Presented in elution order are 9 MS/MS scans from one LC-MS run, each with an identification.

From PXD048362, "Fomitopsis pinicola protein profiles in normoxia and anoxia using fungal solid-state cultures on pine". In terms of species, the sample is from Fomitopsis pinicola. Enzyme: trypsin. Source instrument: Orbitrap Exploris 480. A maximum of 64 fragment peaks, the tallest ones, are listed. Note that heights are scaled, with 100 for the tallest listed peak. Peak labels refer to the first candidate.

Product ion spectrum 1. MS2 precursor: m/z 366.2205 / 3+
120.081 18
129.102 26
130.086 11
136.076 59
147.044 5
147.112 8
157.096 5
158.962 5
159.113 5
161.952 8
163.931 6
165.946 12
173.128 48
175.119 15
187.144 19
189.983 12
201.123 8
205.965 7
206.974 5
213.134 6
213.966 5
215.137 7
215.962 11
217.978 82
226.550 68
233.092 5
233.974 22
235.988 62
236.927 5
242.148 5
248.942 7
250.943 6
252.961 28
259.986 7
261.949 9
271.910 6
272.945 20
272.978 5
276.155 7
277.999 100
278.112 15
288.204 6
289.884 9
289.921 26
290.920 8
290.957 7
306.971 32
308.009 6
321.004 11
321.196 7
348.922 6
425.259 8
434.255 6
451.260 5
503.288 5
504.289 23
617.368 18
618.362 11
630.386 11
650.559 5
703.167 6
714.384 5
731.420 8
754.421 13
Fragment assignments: 175.119 = y1 | 288.204 = y2 | 425.259 = y3 | 213.134 = y3++ | 754.421 = y6 | 434.255 = y7++
Interpretation: KTLDTLHLR, probability 90%
Mods: none
Monoisotopic mass: 1095.6400 Da
Precursor mass error: -0.3 ppm

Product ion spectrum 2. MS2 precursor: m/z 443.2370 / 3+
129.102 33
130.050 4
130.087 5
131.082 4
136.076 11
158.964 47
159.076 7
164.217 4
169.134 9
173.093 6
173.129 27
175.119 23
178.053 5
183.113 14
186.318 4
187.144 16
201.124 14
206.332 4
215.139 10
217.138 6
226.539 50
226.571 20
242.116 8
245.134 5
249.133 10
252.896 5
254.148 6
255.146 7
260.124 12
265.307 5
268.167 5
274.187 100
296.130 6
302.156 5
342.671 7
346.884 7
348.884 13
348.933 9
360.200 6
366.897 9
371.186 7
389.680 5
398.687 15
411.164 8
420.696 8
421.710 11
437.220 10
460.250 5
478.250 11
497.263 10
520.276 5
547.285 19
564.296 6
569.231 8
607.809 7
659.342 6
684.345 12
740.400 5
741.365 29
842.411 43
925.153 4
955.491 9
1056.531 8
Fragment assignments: 175.119 = y1 | 274.187 = y2 | 460.250 = y4 | 547.285 = y5 | 684.345 = y6 | 342.671 = y6++ | 741.365 = y7 | 371.186 = y7++ | 842.411 = y8 | 421.710 = y8++ | 955.491 = y9 | 478.250 = y9++ | 1056.531 = y10 | 564.296 = y11++ | 607.809 = y12++ | 201.124 = b2 | 183.113 = b2-H2O | 254.148 = b3-H2O | 173.129 = a2 | 131.082 = internal SA-CO | 159.076 = internal SA | 173.093 = internal AT | 187.144 = internal TL-CO | 215.139 = internal TL | 242.116 = internal SAT-H2O | 260.124 = internal SAT | 411.164 = internal HSAD
Interpretation: LSATLTGHSADVR, probability 99%
Mods: none
Monoisotopic mass: 1326.6892 Da
Precursor mass error: -0.0 ppm

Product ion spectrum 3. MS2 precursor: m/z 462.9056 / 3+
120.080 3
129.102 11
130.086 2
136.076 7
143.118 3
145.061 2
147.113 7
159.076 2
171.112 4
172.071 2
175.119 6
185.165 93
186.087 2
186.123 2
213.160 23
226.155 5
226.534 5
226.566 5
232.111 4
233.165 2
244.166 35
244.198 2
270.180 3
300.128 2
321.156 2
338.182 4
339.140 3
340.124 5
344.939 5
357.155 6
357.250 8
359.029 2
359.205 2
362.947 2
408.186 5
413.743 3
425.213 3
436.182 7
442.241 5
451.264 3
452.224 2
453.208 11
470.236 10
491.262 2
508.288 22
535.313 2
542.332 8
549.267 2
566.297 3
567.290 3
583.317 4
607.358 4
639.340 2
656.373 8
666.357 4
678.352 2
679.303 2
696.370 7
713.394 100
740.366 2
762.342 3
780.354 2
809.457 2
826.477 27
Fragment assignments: 175.119 = y1 | 338.182 = y2 | 451.264 = y3 | 508.288 = y4 | 607.358 = y5 | 145.061 = b2 | 679.303 = b7 | 780.354 = b8 | 321.156 = y2-NH3 | 491.262 = y4-NH3 | 762.342 = b8-H2O | 136.076 = Y immonium
Interpretation: SGGKYEGTVGLYR, probability 90%
Mods: none
Monoisotopic mass: 1385.6939 Da
Precursor mass error: +0.8 ppm
Probably mixed in: VLGNGQLPK/2 at m/z 463.28, with 147.113 = y1 | 213.160 = b2 | 244.166 = y2 | 270.180 = b3 | 357.250 = y3 | 542.332 = y5 | 656.373 = y6 | 713.394 = y7 | 826.477 = y8

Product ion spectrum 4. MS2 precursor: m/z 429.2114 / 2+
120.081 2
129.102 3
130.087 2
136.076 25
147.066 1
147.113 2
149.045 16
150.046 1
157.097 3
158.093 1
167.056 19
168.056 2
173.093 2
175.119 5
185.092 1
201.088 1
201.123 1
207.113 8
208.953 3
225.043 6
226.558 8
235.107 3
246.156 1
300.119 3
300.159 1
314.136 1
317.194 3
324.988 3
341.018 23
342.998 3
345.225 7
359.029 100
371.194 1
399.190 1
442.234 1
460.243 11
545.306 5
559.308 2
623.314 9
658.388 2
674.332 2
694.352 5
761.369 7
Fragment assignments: 175.119 = y1 | 345.225 = y3 | 623.314 = y5 | 694.352 = y6 | 235.107 = b2 | 158.093 = y1-NH3 | 207.113 = a2 | 136.076 = Y immonium
Interpretation: YAYDGLR, probability 95%
Mods: none
Monoisotopic mass: 856.4079 Da
Precursor mass error: +0.4 ppm

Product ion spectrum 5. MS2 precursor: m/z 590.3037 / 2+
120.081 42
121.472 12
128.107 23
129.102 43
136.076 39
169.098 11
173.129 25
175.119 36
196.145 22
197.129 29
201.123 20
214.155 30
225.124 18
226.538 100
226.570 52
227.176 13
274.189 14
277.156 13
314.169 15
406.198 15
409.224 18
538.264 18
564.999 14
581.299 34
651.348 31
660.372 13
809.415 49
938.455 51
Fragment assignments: 175.119 = y1 | 409.224 = y3 | 538.264 = y4 | 651.348 = y5 | 809.415 = y7 | 938.455 = y8 | 225.124 = b2-NH3 | 214.155 = a2 | 581.299 = prec-H2O++ | 314.169 = internal ALE | 120.081 = F immonium
Interpretation: QLESALEFSR, probability 99%
Mods: none
Monoisotopic mass: 1178.5932 Da
Precursor mass error: -0.3 ppm

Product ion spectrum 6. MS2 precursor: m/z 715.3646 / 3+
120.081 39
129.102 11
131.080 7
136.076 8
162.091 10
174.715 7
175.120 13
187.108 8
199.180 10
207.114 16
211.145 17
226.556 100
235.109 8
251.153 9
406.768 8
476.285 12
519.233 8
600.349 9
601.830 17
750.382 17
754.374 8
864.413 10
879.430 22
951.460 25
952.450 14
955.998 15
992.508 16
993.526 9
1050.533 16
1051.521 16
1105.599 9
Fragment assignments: 175.120 = y1 | 476.285 = y4 | 951.460 = y8 | 1050.533 = y9 | 235.109 = b2 | 207.114 = a2 | 120.081 = F immonium
Interpretation: FSPTNPSHLLVSSWDTTVR, probability 90%
Mods: none
Monoisotopic mass: 2143.0698 Da
Precursor mass error: +1.0 ppm

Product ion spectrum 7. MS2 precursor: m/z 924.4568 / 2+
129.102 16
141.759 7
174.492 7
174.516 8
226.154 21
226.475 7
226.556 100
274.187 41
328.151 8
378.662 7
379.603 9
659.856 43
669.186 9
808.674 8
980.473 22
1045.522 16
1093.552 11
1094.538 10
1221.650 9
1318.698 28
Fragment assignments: 274.187 = y2 | 980.473 = y8 | 1093.552 = y9 | 1221.650 = y10 | 1318.698 = y11 | 659.856 = y11++ | 328.151 = b3 | 226.154 = internal PK
Interpretation: [+42.0106]-ADVSDPKIDEAYLDVR, probability 90%
Mods: acetylation on the N-terminus
Monoisotopic mass: 1846.8949 Da
Precursor mass error: +2.3 ppm

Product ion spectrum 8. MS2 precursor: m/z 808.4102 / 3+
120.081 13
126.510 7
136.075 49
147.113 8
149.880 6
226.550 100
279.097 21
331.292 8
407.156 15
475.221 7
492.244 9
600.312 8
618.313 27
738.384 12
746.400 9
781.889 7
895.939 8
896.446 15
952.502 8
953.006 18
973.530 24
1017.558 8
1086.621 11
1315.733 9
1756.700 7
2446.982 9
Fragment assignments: 147.113 = y1 | 618.313 = y6 | 746.400 = y7 | 973.530 = y10 | 1086.621 = y11 | 1315.733 = y13 | 738.384 = y14++ | 895.939 = y17++ | 952.502 = y18++ | 407.156 = b4 | 279.097 = internal YD | 136.075 = Y immonium | 896.446 = y17++ isotope | 953.006 = y18++ isotope
Interpretation: GAYDILDTVC[+57.0215]TQLGGIKPGDTTK, probability 90%
Mods: carbamidomethylation on C10
Monoisotopic mass: 2422.2050 Da
Precursor mass error: +1.6 ppm

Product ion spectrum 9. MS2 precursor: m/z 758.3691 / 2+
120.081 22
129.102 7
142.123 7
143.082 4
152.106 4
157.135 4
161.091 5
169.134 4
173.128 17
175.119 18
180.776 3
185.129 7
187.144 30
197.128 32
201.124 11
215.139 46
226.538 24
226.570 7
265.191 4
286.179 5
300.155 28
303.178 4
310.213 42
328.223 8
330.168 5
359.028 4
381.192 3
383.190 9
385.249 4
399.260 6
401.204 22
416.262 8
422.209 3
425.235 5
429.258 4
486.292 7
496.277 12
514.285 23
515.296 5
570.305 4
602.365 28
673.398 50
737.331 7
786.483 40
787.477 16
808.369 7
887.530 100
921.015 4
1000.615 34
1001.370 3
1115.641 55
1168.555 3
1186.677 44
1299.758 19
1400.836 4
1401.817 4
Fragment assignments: 422.209 = y4 | 737.331 = y6 | 808.369 = y7 | 1168.555 = y11 | 201.124 = b2 | 129.102 = y1-H2O | 173.128 = a2 | 120.081 = F immonium
Interpretation: SLFGGFVAWEMGSK, probability 90%
Mods: none
Monoisotopic mass: 1514.7228 Da
Precursor mass error: +0.6 ppm